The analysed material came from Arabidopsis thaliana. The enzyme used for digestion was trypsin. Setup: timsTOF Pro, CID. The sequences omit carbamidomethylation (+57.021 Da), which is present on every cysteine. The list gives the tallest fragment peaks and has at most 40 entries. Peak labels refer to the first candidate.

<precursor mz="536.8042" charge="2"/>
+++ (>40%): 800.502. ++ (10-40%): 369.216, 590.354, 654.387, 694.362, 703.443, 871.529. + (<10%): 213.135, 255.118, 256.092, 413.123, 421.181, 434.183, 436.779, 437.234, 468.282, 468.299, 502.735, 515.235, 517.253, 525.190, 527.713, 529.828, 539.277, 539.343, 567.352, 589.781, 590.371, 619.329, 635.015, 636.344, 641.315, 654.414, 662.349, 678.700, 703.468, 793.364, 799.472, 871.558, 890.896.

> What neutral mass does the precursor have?
Result 1071.594 Da; calc: (m/z − 1.00728) × 2.

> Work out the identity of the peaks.
y6 = 590.354, y7 = 703.443, y8 = 800.502, y9 = 871.529, b7 = 641.315, b3-NH3 = 256.092, int(SAPL) = 369.216, int(PLSAV) = 468.282, int(PLSAVV) = 567.352

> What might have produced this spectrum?
NSAPLSAVVSK (prob. 0.99)

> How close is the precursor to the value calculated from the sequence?
The theoretical value, m/z 536.8035, yields a relative error of +1.3 ppm.

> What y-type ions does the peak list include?
y6, y7, y8 and y9.

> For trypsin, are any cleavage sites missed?
None present.